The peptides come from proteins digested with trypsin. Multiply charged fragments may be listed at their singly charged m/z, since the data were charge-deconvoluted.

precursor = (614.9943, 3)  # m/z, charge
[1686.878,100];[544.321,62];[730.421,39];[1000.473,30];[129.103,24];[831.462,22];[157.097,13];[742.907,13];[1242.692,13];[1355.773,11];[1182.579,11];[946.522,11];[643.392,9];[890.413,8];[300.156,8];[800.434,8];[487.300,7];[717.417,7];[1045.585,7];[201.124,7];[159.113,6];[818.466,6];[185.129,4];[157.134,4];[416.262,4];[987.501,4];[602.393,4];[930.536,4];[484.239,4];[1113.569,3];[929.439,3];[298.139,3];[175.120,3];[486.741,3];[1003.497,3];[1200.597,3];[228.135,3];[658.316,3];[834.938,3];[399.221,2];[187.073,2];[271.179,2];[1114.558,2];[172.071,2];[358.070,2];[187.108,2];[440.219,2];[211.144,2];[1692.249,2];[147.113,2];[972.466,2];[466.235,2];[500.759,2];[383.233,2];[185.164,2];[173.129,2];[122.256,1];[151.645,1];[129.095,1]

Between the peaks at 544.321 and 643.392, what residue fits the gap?
A difference of 99.071 is observed; it matches valine (V), residue mass 99.068.

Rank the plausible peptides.
GVSDELGRDAISVGALQR (confident, 99%)

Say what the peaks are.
{"129.10": "a2", "157.10": "b2", "157.13": "int AI-CO", "159.11": "int VS-CO", "173.13": "int IS-CO", "175.12": "y1", "185.13": "int AI", "187.07": "int DA", "187.11": "int VS", "201.12": "int IS", "228.14": "int VGA", "300.16": "int ELG", "416.26": "y3", "487.30": "y4", "544.32": "y5", "643.39": "y6", "658.32": "b7", "730.42": "y7", "742.91": "y14++", "800.43": "y15++", "834.94": "b17++", "929.44": "b9", "1000.47": "b10", "1113.57": "b11", "1182.58": "b12-H2O", "1200.60": "b12", "1242.69": "y12", "1355.77": "y13", "1686.88": "y16"}

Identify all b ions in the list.
b2, b7, b9, b10, b11, b12 and b17.

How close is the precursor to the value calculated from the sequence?
Error +0.8 ppm vs. calculated m/z 614.9938.